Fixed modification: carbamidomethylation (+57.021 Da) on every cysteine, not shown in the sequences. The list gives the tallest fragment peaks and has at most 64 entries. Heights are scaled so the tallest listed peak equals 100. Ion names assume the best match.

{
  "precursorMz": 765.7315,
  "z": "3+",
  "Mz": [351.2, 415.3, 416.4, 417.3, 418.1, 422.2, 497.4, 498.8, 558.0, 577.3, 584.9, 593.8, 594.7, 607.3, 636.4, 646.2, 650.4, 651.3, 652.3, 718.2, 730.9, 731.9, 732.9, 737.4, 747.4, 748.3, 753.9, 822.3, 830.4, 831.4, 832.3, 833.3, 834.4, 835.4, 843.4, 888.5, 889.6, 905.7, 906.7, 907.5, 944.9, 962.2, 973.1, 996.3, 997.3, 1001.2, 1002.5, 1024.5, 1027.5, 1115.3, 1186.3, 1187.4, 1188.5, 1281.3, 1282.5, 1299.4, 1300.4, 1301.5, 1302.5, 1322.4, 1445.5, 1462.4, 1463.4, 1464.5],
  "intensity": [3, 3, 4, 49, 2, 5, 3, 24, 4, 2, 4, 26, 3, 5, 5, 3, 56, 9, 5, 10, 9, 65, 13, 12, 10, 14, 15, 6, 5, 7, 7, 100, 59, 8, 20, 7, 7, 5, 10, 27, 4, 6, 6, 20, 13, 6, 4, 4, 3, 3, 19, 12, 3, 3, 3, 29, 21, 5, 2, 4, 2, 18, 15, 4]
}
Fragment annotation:
351.2 → y3+ +PVK(+8)
422.2 → y4+ +A
607.3 → y6+ +GQ
833.3 → y8+ +PE
417.3 → y8++
996.3 → y9+ +Y
498.8 → y9++
962.2 → y17++
646.2 → b6+
1001.2 → b9+ +ELI
1115.3 → b10+ +N
558.0 → b10++
1186.3 → b11+ +A
593.8 → b11++
1299.4 → b12+ +L
650.4 → b12++
1462.4 → b13+ +Y
731.9 → b13++
718.2 → y7-H2O+
1282.5 → b12-NH3+
1445.5 → b13-NH3+
834.4 → y8+ M+1
997.3 → y9+ M+1
1187.4 → b11+ M+1
1300.4 → b12+ M+1
1463.4 → b13+ M+1
Best candidate: DGTVLCELINALYPEGQAPVK(+8)
ID confidence: confident, 99%
Formula: C95[13C]6H163N23[15N]2O33S
Bond coverage: 10 of 20
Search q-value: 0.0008
From protein: Transgelin-2 (TAGLN2, P37802)
Residues whose order the peaks leave open: D1-V4, L5-C6, E7-I9, P14-E15, G16-Q17, P19-K21

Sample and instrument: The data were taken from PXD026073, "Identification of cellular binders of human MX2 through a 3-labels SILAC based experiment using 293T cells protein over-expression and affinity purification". The sample was taken from Homo sapiens. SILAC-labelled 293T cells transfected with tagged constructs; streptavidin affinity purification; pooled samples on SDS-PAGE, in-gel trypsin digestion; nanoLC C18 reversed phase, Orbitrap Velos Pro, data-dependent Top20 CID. Experimental condition: strain: 293T; material: cell lysate; extract: streptavidin affinity purification. The protein sample was treated with trypsin for digestion. The measurements were made on LTQ Orbitrap Velos. Fragment masses are of low resolution, good to about 0.5 m/z.